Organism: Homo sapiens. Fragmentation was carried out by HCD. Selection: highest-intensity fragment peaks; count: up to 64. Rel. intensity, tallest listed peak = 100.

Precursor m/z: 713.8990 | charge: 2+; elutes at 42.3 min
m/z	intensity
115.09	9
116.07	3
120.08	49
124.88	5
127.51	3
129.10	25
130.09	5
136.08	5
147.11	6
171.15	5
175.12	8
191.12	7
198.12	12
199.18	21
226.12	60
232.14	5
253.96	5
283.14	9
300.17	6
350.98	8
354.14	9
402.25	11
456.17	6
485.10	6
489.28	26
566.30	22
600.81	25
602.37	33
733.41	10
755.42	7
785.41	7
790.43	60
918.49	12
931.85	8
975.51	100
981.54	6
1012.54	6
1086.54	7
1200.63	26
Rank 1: ILPQGQGMLSGIGR (0.99)
Mods: none
Chemical formula: C61H107N19O18S
Monoisotopic mass: 1425.7762 Da
Mass error: +5.1 ppm
Explained intensity: 66%
Bonds covered: 10 of 13
Protein match: Nuclear pore complex protein Nup133 (NUP133, Q8WUM0)
Position in protein: 244-257
Organism: Homo sapiens
Order taken from the database: P3-Q4, G11-I12
Ion assignments: 175.12 y1, 198.12 int(PQ-CO), 199.18 a2, 226.12 int(PQ), 232.14 y2, 283.14 int(PQG), 402.25 y4, 489.28 y5, 600.81 y12^2, 602.37 y6, 733.41 y7, 790.43 y8, 918.49 y9, 975.51 y10, 1086.54 y11-NH3, 1200.63 y12